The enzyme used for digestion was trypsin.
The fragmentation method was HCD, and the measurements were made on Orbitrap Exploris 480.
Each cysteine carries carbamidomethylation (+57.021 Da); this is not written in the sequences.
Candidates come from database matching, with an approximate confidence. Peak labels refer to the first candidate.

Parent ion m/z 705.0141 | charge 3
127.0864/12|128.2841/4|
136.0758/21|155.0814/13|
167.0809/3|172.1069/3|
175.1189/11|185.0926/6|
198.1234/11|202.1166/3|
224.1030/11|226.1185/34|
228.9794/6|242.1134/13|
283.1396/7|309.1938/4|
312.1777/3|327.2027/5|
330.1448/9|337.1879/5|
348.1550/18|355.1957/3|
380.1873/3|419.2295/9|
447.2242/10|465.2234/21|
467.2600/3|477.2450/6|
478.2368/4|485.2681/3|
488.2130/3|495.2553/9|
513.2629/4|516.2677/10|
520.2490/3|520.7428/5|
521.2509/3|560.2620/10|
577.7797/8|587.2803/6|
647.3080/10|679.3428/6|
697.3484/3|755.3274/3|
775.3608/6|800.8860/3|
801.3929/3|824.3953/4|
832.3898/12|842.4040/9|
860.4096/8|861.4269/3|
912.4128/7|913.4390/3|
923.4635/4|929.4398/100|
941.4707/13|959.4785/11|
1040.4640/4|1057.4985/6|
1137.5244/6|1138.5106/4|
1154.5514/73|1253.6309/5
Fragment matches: 127.0864 is a2, 136.0758 is immonium Y, 155.0814 is b2, 167.0809 is internal PS-H2O, 175.1189 is y1, 185.0926 is internal PS, 198.1234 is internal PQ-CO, 224.1030 is b3-H2O, 226.1185 is internal PQ, 242.1134 is b3, 283.1396 is internal QPG, 312.1777 is y2, 327.2027 is a4, 330.1448 is internal PSY-H2O, 337.1879 is b4-H2O, 348.1550 is internal PSY, 355.1957 is b4, 447.2242 is internal PSYV, 465.2234 is y8++, 485.2681 is a6, 495.2553 is b6-H2O, 513.2629 is b6, 516.2677 is y4, 520.7428 is y9-NH3++, 577.7797 is y10++, 647.3080 is y5, 679.3428 is b8-H2O, 697.3484 is b8, 775.3608 is y6, 800.8860 is y14++, 801.3929 is y14++ isotope, 832.3898 is y7, 842.4040 is b9-H2O, 860.4096 is b9, 912.4128 is y8-NH3, 929.4398 is y8, 941.4707 is b10-H2O, 959.4785 is b10, 1040.4640 is y9-NH3, 1057.4985 is y9, 1137.5244 is y10-NH3, 1154.5514 is y10, 1253.6309 is y11
First choice: GPSLGTPSYVPQPGQMGFHR - secure
Mods: none
Monoisotopic mass: 2112.0211 Da
Cleavages seen: 15 of 19
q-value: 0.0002
Order not shown by the fragments: G1-P2, G5-T6, P7-S8, G17-F18